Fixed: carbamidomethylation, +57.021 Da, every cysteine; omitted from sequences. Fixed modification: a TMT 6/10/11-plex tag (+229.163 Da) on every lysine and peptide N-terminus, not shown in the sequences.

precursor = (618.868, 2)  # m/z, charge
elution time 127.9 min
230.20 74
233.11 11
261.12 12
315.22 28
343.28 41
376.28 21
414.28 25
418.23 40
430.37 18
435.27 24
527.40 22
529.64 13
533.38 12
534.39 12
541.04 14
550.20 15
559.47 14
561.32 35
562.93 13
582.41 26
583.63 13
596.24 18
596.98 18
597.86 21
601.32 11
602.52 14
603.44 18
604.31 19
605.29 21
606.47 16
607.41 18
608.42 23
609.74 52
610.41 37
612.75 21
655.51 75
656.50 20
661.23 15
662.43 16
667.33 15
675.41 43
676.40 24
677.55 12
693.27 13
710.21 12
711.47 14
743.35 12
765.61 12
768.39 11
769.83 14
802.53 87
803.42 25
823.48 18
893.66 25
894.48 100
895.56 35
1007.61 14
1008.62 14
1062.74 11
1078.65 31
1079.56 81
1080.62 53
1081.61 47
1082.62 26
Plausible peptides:
1. IALQFPYR: very high, 99%
Formula: C57[13C]4H94N13[15N]O13 | Theoretical neutral mass: 1235.7229 Da | Bond coverage: 6 of 7 | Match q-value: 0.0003 | Source protein: Lysine-specific histone demethylase 2 (KDM1B, Q8NB78) | Organism: Homo sapiens | Neutral mass: 1235.721 Da
Peak labels: 894.48 is y7, 802.53 is b5, 655.51 is b4, 609.74 is prec-H2O 2+, 343.28 is b1, 418.23 is y3-NH3, 895.56 is y7 13C, 315.22 is a1, 582.41 is y4, 414.28 is b2, 803.42 is b5 13C, 435.27 is y3, 527.40 is b3, 656.50 is b4 13C, 823.48 is y6, 1062.74 is b7

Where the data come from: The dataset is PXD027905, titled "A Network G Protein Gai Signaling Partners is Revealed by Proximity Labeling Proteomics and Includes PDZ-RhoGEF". Taxon: Homo sapiens. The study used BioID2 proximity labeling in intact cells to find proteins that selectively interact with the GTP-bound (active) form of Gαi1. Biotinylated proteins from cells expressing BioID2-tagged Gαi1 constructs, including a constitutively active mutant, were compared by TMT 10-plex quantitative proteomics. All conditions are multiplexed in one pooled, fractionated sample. The digest was prepared with trypsin. Mass spectrometer: Orbitrap Fusion. Fragmentation method: CID. Low-resolution MS/MS; allow 0.5 m/z on fragment masses.